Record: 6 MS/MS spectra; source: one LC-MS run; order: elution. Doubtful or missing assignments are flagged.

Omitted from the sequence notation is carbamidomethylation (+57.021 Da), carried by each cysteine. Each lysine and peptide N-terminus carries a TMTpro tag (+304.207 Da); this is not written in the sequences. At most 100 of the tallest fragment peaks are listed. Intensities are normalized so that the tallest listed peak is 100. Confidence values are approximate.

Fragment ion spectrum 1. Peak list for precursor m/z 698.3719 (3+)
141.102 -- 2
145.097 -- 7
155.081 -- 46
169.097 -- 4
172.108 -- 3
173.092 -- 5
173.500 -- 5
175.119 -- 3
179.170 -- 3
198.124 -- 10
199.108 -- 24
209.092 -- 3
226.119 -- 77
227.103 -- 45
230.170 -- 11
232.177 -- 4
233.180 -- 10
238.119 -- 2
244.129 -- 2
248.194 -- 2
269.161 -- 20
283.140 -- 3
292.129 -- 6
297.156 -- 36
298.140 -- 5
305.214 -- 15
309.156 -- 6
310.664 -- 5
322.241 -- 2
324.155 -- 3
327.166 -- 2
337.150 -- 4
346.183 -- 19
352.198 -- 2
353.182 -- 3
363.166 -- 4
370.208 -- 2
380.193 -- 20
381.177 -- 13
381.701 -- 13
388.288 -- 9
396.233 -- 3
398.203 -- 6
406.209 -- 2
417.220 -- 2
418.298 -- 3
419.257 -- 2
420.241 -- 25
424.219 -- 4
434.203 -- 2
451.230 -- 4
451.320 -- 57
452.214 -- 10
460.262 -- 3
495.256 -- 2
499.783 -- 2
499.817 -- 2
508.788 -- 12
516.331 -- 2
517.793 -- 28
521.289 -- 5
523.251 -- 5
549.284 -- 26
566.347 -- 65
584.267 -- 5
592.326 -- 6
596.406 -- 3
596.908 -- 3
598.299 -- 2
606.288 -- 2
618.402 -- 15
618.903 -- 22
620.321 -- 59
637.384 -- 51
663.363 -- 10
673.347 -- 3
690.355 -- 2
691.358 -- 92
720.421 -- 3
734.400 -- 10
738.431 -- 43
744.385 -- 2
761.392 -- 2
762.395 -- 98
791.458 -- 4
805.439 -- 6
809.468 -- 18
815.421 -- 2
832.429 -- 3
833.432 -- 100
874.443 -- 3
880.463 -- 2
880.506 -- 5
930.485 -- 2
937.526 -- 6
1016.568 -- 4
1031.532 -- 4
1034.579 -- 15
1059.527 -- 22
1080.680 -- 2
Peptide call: DEAAAAPEPGAATADK - 0.99
Modifications: only the fixed ones; Source protein: Myristoylated alanine-rich C-kinase substrate (Marcks, P30009); Protein positions: 86-101
Interpreted peaks: 833.43 -> b6, 762.40 -> b5, 691.36 -> b4, 226.12 -> int(PGA), 566.35 -> y2, 620.32 -> b3, 451.32 -> y1, 637.38 -> y3, 155.08 -> int(PG), 227.10 -> int(PE), 738.43 -> y4, 297.16 -> int(PGAA), 517.79 -> y8++, 549.28 -> b2, 420.24 -> b1, 199.11 -> int(PE-CO), 1059.53 -> b8, 809.47 -> y5, 305.21 -> tag ion, 1034.58 -> y8, 381.18 -> int(PEPG), 508.79 -> y8-H2O++, 663.36 -> a4, 734.40 -> a5, 452.21 -> int(PEPGA), 145.10 -> int(AT-CO), 398.20 -> int(PGAAT), 937.53 -> y7, 805.44 -> a6, 592.33 -> a3, 880.51 -> y6, 523.25 -> int(PEPGAA), 521.29 -> a2, 298.14 -> int(APE), 173.09 -> int(AT), 1031.53 -> a8, 1016.57 -> y8-H2O, 791.46 -> y5-H2O, 169.10 -> int(AP), 460.26 -> y7-H2O++, 324.16 -> int(PEP), 209.09 -> int(PE-H2O), 673.35 -> b4-H2O, 396.23 -> y5-H2O++, 720.42 -> y4-H2O, 930.49 -> b7, 141.10 -> int(AP-CO), 244.13 -> int(AAT), 744.39 -> b5-H2O, 815.42 -> b6-H2O

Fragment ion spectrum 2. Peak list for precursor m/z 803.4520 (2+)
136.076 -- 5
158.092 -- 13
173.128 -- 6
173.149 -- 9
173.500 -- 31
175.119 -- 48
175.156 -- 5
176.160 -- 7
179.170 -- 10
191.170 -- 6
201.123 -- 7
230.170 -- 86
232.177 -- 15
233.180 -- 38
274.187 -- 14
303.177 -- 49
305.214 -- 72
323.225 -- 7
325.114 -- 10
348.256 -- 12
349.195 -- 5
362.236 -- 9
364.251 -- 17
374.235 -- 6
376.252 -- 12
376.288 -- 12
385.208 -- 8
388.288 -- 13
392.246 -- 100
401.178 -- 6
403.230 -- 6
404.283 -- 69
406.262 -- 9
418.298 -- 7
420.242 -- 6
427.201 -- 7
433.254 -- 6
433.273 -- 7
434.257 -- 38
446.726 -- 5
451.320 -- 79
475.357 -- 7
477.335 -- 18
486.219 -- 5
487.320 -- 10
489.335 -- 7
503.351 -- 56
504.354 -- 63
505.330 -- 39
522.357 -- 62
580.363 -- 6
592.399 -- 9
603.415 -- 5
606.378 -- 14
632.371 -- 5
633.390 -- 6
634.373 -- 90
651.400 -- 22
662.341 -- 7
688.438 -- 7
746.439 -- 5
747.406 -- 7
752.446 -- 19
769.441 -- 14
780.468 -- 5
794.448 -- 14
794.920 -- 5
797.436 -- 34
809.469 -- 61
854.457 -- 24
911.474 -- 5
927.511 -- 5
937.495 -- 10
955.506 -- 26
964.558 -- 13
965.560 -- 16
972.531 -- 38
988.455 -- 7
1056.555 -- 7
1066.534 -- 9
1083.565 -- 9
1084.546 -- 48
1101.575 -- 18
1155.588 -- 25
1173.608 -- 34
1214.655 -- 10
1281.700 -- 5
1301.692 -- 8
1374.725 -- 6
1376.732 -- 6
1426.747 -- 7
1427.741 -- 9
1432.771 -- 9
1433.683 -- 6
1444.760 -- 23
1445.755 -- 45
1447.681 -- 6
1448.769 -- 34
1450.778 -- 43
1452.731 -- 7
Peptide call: TLDYGTEAK - 0.60 / TLDYTGEAK - 0.15
Two adjacent residues could be the other way round.
Interpreted peaks for the first candidate: 634.37 -> b3, 451.32 -> y1, 305.21 -> tag ion, 522.36 -> y2, 809.47 -> y5, 1084.55 -> b7, 505.33 -> y2-NH3, 972.53 -> y6, 797.44 -> b4, 955.51 -> b6, 1155.59 -> b8, 854.46 -> b5, 651.40 -> y3, 752.45 -> y4, 794.45 -> parent-H2O++, 606.38 -> a3, 769.44 -> a4, 937.50 -> b6-H2O, 406.26 -> b1, 1066.53 -> b7-H2O, 1056.56 -> a7, 633.39 -> y3-H2O, 927.51 -> a6, 136.08 -> immonium Y

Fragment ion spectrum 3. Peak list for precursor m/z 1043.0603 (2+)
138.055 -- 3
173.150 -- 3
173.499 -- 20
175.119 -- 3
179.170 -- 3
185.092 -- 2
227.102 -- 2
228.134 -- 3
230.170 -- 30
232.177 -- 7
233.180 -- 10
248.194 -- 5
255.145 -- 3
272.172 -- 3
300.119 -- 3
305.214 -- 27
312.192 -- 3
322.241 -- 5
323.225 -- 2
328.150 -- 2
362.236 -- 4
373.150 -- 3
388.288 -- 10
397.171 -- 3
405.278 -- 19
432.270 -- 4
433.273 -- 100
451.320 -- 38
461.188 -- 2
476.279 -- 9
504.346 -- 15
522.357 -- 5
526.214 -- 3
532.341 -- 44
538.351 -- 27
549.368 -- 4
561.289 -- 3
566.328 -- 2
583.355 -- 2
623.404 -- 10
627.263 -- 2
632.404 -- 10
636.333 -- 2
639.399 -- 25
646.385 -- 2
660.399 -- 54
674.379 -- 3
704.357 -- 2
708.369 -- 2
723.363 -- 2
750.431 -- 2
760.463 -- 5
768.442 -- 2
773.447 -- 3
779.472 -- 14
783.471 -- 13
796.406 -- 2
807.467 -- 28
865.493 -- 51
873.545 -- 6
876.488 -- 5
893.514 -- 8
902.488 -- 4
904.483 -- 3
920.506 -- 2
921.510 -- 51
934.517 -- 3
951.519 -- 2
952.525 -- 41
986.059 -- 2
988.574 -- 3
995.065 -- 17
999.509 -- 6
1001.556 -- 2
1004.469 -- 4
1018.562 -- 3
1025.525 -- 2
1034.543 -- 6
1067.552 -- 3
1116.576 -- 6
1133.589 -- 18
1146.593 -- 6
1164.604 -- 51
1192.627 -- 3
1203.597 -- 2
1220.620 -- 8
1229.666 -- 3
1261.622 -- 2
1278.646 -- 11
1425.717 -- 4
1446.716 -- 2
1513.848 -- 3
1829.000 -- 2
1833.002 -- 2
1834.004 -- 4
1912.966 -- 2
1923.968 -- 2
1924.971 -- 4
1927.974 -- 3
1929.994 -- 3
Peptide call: QVQFNPDSPETSK - 0.99
Modifications: only the fixed ones; Source protein: mitogen-activated protein kinase kinase kinase (Map3k2, F1M9D0); Protein positions: 386-398
Interpreted peaks: 433.27 -> b1, 660.40 -> b3, 865.49 -> y5, 1164.60 -> y8, 921.51 -> b5, 532.34 -> b2, 952.53 -> y6, 451.32 -> y1, 807.47 -> b4, 305.21 -> tag ion, 538.35 -> y2, 639.40 -> y3, 405.28 -> a1, 1133.59 -> b7, 504.35 -> a2, 779.47 -> a4, 1278.65 -> y9, 632.40 -> a3, 1220.62 -> b8, 893.51 -> a5, 1146.59 -> y8-H2O, 1034.54 -> parent-NH3++, 1425.72 -> y10, 228.13 -> int(VQ), 1067.55 -> y7, 300.12 -> int(PDS), 934.52 -> y6-H2O, 397.17 -> int(PDSP), 1018.56 -> b6, 904.48 -> b5-NH3, 1192.63 -> a8, 526.21 -> int(PDSPE), 1446.72 -> b10, 768.44 -> y4, 227.10 -> int(PE), 750.43 -> y4-H2O, 1203.60 -> b8-NH3, 185.09 -> int(SP), 1261.62 -> y9-NH3, 627.26 -> int(PDSPET), 328.15 -> int(PET), 704.36 -> y10-H2O++

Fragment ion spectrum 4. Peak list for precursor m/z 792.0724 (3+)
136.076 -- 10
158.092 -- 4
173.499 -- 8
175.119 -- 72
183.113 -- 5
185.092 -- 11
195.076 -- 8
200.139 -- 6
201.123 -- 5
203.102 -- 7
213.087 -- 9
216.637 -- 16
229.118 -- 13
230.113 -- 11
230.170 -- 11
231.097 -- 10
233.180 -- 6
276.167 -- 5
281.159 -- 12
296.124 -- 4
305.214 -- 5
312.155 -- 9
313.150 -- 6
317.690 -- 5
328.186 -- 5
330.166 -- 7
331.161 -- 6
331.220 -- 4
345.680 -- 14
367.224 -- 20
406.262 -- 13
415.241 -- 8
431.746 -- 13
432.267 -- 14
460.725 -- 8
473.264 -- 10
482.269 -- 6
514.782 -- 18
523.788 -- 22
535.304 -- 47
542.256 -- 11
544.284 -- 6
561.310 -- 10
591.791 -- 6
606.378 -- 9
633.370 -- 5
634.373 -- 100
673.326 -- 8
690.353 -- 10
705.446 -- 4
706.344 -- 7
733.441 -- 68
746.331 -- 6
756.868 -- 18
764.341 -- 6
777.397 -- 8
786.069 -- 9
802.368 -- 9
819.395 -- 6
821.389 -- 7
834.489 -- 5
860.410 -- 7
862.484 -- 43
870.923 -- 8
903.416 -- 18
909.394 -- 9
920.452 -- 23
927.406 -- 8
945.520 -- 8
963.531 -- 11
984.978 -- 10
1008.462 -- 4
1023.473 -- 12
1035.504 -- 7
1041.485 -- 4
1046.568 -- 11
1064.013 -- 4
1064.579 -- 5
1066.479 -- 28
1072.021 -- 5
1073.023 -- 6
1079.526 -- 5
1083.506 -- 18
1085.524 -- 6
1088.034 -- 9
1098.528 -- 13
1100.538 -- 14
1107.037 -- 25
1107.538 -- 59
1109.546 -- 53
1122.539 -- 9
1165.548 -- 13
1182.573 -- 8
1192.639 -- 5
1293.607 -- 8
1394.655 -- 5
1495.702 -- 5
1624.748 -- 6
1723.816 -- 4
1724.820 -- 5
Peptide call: TEVVETTQVYTEEETRR - 0.99
Modifications: only the fixed ones; Source protein: Plectin (Plec, P30427); Protein positions: 3689-3705
Interpreted peaks: 634.37 -> b3, 175.12 -> y1, 733.44 -> b4, 535.30 -> b2, 862.48 -> b5, 1066.48 -> y8-NH3, 1083.51 -> y8, 756.87 -> y12++, 903.42 -> y7-NH3, 216.64 -> y3++, 432.27 -> y3, 345.68 -> y5++, 406.26 -> b1, 229.12 -> int(EV), 1165.55 -> y9-NH3, 281.16 -> y4++, 230.11 -> int(TQ), 963.53 -> b6, 542.26 -> y8++, 185.09 -> int(TT-H2O), 1046.57 -> b7-H2O, 231.10 -> int(ET), 136.08 -> immonium Y, 690.35 -> y5, 984.98 -> y16++, 561.31 -> y4, 606.38 -> a3, 312.16 -> int(VET-H2O), 786.07 -> parent-H2O+++, 213.09 -> int(ET-H2O), 802.37 -> y6-NH3, 673.33 -> y5-NH3, 415.24 -> y3-NH3, 1293.61 -> y10-NH3, 945.52 -> b6-H2O, 870.92 -> y14++, 1182.57 -> y9, 460.73 -> y7++, 706.34 -> y11++, 330.17 -> int(VET), 821.39 -> y13++, 203.10 -> int(TT), 544.28 -> y4-NH3, 591.79 -> y9++, 331.16 -> int(TTQ), 313.15 -> int(TTQ-H2O), 1624.75 -> y13-NH3, 819.40 -> y6, 1495.70 -> y12-NH3, 1192.64 -> b8, 1724.82 -> y14-NH3 13C, 201.12 -> int(EV-CO), 1394.66 -> y11-NH3, 305.21 -> tag ion, 834.49 -> a5, 1064.58 -> b7, 328.19 -> int(EVV), 1723.82 -> y14-NH3, 331.22 -> y2, 158.09 -> y1-NH3, 705.45 -> a4

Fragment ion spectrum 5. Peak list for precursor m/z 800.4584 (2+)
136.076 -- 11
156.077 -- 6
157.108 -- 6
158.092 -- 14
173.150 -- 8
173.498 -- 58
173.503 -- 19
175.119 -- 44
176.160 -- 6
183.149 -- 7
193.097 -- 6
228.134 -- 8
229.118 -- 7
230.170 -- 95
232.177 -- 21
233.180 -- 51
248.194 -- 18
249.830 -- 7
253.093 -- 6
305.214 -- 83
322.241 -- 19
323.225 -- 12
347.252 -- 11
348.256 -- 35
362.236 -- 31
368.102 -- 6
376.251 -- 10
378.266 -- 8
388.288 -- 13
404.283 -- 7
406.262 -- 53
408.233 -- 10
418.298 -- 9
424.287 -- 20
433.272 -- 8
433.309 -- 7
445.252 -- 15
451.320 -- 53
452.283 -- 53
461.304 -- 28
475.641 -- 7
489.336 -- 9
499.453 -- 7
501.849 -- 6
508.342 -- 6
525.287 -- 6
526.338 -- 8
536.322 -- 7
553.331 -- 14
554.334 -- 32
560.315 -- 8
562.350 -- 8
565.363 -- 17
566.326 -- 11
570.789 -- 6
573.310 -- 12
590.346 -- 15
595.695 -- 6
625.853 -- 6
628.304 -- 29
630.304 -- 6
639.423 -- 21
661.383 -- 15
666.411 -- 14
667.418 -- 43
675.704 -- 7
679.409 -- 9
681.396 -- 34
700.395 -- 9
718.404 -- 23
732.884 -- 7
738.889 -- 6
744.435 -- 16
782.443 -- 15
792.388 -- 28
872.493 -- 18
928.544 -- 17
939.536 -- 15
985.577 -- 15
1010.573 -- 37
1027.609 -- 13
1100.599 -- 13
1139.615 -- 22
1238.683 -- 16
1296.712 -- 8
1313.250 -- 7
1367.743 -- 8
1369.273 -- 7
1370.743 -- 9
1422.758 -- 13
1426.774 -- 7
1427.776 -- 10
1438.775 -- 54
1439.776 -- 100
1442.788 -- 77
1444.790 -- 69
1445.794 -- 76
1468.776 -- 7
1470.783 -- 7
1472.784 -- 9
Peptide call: GVEAGPLVQGVGGR - 0.99
Modifications: only the fixed ones; Source protein: ubiquitinyl hydrolase 1 (Usp43, D3ZED6); Protein positions: 779-792
Interpreted peaks: 305.21 -> tag ion, 175.12 -> y1, 1010.57 -> y11, 362.24 -> b1, 461.30 -> b2, 718.40 -> b5, 1139.62 -> y12, 928.54 -> b7, 1238.68 -> y13, 939.54 -> y10, 590.35 -> b3, 661.38 -> b4, 445.25 -> y5, 158.09 -> y1-NH3, 1027.61 -> b8, 573.31 -> y6, 700.40 -> b5-H2O, 562.35 -> a3, 433.31 -> a2, 157.11 -> y1-H2O

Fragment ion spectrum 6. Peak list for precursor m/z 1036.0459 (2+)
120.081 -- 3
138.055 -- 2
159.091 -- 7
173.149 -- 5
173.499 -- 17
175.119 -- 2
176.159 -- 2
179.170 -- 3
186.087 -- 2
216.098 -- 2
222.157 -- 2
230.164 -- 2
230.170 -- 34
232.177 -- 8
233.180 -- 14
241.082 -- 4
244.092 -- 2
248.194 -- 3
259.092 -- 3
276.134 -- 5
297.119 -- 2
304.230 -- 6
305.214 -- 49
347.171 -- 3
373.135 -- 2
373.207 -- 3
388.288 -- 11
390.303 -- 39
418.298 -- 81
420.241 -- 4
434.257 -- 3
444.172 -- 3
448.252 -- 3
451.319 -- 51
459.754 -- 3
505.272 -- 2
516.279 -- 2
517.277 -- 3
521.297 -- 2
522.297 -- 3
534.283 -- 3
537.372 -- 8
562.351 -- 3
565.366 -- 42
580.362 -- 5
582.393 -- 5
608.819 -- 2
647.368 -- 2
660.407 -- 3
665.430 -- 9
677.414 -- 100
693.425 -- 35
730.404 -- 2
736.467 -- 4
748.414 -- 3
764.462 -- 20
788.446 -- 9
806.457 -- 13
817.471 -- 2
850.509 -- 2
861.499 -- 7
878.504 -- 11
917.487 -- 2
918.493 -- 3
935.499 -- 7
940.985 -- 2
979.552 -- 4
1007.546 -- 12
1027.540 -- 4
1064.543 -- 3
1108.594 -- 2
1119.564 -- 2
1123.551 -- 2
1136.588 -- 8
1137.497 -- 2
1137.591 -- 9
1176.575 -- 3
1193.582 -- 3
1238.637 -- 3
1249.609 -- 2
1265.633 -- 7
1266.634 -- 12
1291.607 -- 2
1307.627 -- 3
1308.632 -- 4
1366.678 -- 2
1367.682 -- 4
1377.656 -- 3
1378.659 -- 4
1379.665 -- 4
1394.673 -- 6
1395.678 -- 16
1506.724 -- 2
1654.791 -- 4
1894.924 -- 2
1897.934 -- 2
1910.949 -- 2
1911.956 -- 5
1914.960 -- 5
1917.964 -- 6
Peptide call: LFQANEEEEPEK - 0.99
Modifications: only the fixed ones
Interpreted peaks: 677.41 -> y3, 418.30 -> b1, 451.32 -> y1, 305.21 -> tag ion, 565.37 -> b2, 390.30 -> a1, 693.43 -> b3, 764.46 -> b4, 806.46 -> y4, 1007.55 -> b6, 878.50 -> b5, 1137.59 -> b7 13C, 788.45 -> y4-H2O, 665.43 -> a3, 537.37 -> a2, 1136.59 -> b7, 1265.63 -> b8, 935.50 -> y5, 1394.67 -> b9, 276.13 -> int(FQ), 580.36 -> y2, 1027.54 -> parent-NH3++, 1379.67 -> y9 13C, 1308.63 -> y8 13C, 736.47 -> a4, 1378.66 -> y9, 241.08 -> int(EE-H2O), 979.55 -> a6, 1193.58 -> y7, 1064.54 -> y6, 1307.63 -> y8, 1377.66 -> b9-NH3, 562.35 -> y2-H2O, 347.17 -> int(FQA), 259.09 -> int(EE), 120.08 -> immonium F, 444.17 -> int(ANEE), 850.51 -> a5, 917.49 -> y5-H2O, 373.14 -> int(NEE), 1108.59 -> a7, 1366.68 -> a9, 1119.56 -> b7-NH3, 1506.72 -> y10, 216.10 -> int(NE-CO), 186.09 -> int(AN), 244.09 -> int(NE)

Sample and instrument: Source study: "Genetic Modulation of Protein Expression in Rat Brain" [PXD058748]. The analysed material came from Rattus norvegicus. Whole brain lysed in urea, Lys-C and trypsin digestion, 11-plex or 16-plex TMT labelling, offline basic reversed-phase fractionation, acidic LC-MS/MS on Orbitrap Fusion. The sample: material: whole brain. The protease here was trypsin. Acquisition details: instrument Orbitrap Fusion, fragmentation HCD.